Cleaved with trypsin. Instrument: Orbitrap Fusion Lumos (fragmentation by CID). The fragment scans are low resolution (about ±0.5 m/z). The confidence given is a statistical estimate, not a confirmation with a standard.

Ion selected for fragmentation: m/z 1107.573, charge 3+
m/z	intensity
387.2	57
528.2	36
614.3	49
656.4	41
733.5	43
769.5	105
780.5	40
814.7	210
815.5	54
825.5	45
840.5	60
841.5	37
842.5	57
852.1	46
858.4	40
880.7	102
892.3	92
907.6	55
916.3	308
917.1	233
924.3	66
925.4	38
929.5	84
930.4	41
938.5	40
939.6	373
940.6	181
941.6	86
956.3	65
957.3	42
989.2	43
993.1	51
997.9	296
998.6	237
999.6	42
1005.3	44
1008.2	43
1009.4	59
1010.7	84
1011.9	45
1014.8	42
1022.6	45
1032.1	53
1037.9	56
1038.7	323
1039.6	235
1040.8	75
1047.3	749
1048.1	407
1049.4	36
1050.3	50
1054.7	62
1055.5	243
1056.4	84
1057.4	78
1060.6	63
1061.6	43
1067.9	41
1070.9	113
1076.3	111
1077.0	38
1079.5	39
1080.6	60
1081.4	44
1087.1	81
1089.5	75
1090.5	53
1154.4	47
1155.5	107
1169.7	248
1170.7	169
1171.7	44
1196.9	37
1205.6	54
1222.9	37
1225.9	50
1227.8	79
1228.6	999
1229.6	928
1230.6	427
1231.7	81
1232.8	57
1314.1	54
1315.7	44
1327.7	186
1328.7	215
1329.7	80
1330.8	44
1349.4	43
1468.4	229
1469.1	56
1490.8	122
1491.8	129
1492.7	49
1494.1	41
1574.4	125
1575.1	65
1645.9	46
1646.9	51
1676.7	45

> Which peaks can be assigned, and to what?
858.4: y7+, 929.5: y8+ +A, 1060.6: y9+ +M, 1228.6: y11+ +PA, 1327.7: y12+ +V, 1490.8: y13+ +Y, 1076.3: y21++, 656.4: b4+, 769.5: b5+ +I, 840.5: b6+ +A, 939.6: b7+ +V, 1038.7: b8+ +V, 1169.7: b9+ +M, 1645.9: b14+, 852.1: b15++ +G, 880.7: b16++ +G, 916.3: b17++ +A, 997.9: b18++ +Y, 1047.3: b19++ +V, 1010.7: a8+, 930.4: y8+ isotope, 940.6: b7+ isotope, 1039.6: b8+ isotope, 1061.6: y9+ isotope, 1170.7: b9+ isotope, 1229.6: y11+ isotope, 1491.8: y13+ isotope, 1646.9: b14+ isotope

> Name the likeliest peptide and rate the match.
(tmt)-NIAQIAVVMGSC(cam)TAGGAYVPAMADENIIVR
Confidence: 0.99

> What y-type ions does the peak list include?
y7, y8, y9, y11, y12, y13 and y21.

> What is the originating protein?
Methylcrotonoyl-CoA carboxylase beta chain, mitochondrial (MCCC2, Q9HCC0), residues 205 to 234.

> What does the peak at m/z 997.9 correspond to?
Ion b18++ is the peak at m/z 997.9: the first 18 residues (NIAQIAVVMGSCTAGGAY), charge 2+.

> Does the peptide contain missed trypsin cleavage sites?
No.